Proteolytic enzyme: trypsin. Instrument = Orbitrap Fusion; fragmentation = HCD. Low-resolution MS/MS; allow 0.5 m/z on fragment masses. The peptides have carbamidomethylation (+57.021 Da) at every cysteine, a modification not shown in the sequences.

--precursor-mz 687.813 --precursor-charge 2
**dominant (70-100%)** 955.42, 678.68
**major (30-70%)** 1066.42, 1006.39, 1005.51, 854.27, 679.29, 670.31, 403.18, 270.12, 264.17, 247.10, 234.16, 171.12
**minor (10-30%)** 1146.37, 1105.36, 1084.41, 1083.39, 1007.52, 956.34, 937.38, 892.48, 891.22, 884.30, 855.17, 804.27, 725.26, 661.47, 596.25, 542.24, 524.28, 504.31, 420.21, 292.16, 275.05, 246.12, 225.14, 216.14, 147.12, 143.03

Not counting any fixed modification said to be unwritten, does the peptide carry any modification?
No modification to report.

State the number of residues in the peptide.
It contains 11 residues.

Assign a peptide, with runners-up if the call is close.
QYQTEENTFSK (secure)

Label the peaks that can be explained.
p-H2O^2+ (678.68) | y(8) (955.42) | b(3)-NH3 (403.18) | y(7) (854.27) | a(2) (264.17) | y(2) (234.16) | y(9)-NH3 (1066.42) | y(6) (725.26) | y(8) M+1 (956.34) | y(9) (1083.39) | b(2) (292.16) | y(1) (147.12) | y(9) M+1 (1084.41) | y(5) (596.25) | y(7) M+1 (855.17) | b(2)-NH3 (275.05) | b(3) (420.21) | y(2)-H2O (216.14) | b(4)-NH3 (504.31) | y(9)^2+ (542.24) | y(8)-H2O (937.38)